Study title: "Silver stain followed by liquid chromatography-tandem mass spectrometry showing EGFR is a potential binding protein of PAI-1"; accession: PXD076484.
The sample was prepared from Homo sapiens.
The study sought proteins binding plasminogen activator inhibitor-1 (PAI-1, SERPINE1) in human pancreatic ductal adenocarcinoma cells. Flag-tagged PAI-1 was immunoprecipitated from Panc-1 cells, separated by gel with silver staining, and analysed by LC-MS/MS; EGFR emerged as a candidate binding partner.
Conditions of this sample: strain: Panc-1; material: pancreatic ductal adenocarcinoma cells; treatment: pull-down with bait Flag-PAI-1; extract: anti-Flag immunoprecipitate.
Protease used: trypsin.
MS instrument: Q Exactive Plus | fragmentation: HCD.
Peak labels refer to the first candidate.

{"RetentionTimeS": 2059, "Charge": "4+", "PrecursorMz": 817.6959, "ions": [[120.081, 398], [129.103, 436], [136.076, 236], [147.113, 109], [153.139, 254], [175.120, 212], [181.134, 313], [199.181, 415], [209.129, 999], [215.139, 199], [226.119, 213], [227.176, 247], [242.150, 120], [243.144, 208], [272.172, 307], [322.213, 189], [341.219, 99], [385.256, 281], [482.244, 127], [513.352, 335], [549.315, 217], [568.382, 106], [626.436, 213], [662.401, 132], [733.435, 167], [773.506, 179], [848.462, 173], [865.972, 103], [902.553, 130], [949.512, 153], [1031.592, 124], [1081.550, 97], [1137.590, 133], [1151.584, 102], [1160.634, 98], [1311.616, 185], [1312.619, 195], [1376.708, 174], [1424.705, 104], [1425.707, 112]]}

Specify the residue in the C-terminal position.
That is arginine (R).

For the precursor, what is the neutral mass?
3266.754 Da; that is (m/z − 1.00728) times 4.

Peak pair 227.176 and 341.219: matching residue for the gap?
A gap of 114.043 fits asparagine (N), residue mass 114.043.

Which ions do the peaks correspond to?
* 175.120 = y1 +R
* 272.172 = y2 +P
* 385.256 = y3 +L
* 513.352 = y4 +K
* 626.436 = y5 +L
* 773.506 = y6 +F
* 902.553 = y7 +E
* 1031.592 = y8 +E
* 1160.634 = y9 +E
* 1376.708 = y11 +SE
* 865.972 = y14++ +LQI
* 227.176 = b2 +LL
* 341.219 = b3 +N
* 568.382 = b5 +KV
* 199.181 = a2
* 242.150 = int. IQ
* 243.144 = int. NK
* 120.081 = imm F
* 136.076 = imm Y

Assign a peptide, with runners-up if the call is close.
LLNKVDAYIQEHLLQISEEEEFLKLPR
Posterior probability: 99%

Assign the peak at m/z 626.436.
m/z 626.436 is assigned as y5, that is, the last 5 residues (LKLPR), charge 1+.